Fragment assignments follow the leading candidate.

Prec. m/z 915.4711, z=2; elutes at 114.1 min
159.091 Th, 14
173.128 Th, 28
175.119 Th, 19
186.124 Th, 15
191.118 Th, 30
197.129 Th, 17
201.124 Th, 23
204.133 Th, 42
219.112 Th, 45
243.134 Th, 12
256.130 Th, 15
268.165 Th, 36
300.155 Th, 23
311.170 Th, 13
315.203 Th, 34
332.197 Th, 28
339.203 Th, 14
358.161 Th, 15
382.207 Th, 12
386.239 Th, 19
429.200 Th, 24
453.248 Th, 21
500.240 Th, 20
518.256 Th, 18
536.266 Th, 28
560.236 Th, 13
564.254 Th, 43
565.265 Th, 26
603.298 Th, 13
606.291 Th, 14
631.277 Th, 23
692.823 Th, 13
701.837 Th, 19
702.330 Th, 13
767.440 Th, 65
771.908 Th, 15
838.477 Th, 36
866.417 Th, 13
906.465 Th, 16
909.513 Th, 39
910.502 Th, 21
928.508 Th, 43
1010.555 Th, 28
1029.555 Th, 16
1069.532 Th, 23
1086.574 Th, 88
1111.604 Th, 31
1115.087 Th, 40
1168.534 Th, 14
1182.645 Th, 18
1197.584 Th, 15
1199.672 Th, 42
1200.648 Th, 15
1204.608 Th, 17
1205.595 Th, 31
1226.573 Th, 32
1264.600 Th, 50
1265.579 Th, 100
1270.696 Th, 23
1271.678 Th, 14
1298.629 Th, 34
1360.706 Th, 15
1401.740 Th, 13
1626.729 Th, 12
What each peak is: 175.119 is y1 | 201.124 is a2 | 256.130 is GTP internal | 300.155 is TPT internal | 358.161 is b3 | 429.200 is b4 | 560.236 is b5 | 631.277 is b6 | 906.465 is prec-H2O²⁺ | 910.502 is y8-H2O | 928.508 is y8 | 1029.555 is y9 | 1086.574 is y10 | 1182.645 is y11-NH3 | 1199.672 is y11 | 1270.696 is y12 | 1401.740 is y13
Interpretation: DLEAMALGTPTEAIEIR, probability 0.99
Molecular formula: C78H132N20O28S | Theoretical neutral mass: 1828.9241 Da | Backbone bonds with an ion: 8 of 16

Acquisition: Species sampled: Cricetulus griseus. The sample: strain: CHO-K1 (monoclonal antibody producing); material: cells; medium: SFM-II; treatment: 37 °C (no shift). Digestion of the proteins employed trypsin. Measured on Orbitrap Eclipse (HCD).